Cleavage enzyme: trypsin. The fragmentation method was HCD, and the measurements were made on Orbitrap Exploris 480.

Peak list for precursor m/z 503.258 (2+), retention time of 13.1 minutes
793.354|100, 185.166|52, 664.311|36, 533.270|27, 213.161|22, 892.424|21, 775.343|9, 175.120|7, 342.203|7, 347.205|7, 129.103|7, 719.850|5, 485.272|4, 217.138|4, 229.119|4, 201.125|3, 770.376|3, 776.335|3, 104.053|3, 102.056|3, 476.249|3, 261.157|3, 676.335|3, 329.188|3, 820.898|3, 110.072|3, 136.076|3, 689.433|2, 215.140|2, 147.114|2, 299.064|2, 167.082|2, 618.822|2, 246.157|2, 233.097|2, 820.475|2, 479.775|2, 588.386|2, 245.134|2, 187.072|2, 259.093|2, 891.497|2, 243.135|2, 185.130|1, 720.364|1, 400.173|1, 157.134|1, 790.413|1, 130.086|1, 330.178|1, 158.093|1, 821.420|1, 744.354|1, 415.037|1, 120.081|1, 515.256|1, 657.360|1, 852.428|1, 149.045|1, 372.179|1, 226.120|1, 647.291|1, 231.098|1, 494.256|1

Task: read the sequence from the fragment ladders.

Converting the precursor at m/z 503.258 (2+) to neutral mass gives 1004.501 Da.

y ions read from the C-terminal end; the starting point is water plus a proton (19.018):
y1 175.120: +156.102 = R
y2 246.157: +71.037 = A
y3 347.205: +101.048 = T
y4 476.249: +129.044 = E
y5 533.270: +57.021 = G
y6 664.311: +131.041 = M
y7 793.354: +129.043 = E
y8 892.424: +99.070 = V
Intact peptide (MH+) less the final y ion: 113.08 = L/I

Starting from a proton (1.007), the b series reads from the N-terminus:
b2 213.161: +212.154 = a gap that could be L/I + V
b3 342.203: +129.042 = E

The assignment is IVEMGETAR, and calculation gives its mass as 1004.496 Da. The masses do not tell L from I, so that choice is not read from the ladders.

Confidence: secure, 99%
Fragment matches:
793.354	y7+
185.166	a2+
664.311	y6+
533.270	y5+
213.161	b2+
892.424	y8+
775.343	y7-H2O+
175.120	y1+
342.203	b3+
347.205	y3+
229.119	internal-VE
201.125	internal-VE-CO
776.335	y7-NH3+
104.053	imm M
102.056	imm E
476.249	y4+
246.157	y2+
187.072	internal-GE
330.178	y3-NH3+
158.093	y1-NH3+
515.256	y5-H2O+
647.291	y6-NH3+
231.098	internal-ET
494.256	prec-H2O++